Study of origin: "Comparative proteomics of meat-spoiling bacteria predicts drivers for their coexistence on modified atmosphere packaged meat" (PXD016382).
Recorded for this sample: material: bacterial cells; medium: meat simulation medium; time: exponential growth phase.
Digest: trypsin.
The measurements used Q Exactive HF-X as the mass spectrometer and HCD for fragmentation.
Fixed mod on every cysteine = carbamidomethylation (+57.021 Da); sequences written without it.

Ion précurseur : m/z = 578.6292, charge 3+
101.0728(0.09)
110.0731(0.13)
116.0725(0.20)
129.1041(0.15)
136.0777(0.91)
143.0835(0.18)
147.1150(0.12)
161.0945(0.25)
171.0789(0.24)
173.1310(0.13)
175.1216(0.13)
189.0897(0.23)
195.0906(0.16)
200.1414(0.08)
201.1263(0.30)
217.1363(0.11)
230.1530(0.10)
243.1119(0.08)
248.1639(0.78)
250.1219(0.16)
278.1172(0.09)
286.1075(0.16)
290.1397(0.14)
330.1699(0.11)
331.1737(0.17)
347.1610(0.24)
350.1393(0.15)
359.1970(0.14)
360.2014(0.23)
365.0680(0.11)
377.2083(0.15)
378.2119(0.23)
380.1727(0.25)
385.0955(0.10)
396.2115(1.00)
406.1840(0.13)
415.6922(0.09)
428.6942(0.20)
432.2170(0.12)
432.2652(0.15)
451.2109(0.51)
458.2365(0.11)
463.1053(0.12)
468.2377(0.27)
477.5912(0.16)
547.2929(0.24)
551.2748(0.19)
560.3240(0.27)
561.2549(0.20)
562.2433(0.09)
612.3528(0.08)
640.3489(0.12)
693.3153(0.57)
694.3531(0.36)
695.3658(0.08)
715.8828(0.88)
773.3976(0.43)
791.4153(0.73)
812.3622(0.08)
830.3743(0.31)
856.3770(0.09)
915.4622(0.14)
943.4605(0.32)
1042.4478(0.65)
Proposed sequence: STDPERGSIPFDKER, 99%
PTMs: none; Theoretical neutral mass: 1732.8380 Da; Precursor mass error: +16.0 ppm; Bond coverage: 7 of 14; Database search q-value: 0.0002; Source protein: 3-oxoacyl-[acyl-carrier-protein] synthase 2 (fabF, A0A2R7ZZI3); Residues: 210-224; Order not fixed by the main ion series: S1-T2, P4-S8, P10-F11, K13-E14
Labelled peaks: 396.21: y6(2+), 715.88: y12(2+), 791.42: y6, 773.40: y13(2+), 943.46: b9, 830.37: b8, 161.09: a2, 171.08: b2-H2O, 547.29: y4, 189.09: b2, 477.59: y12(3+), 286.11: b3-H2O, 432.27: y3, 915.46: a9, 175.12: y1, 640.35: int(PERGSI), 415.69: b8(2+), 812.36: b8-H2O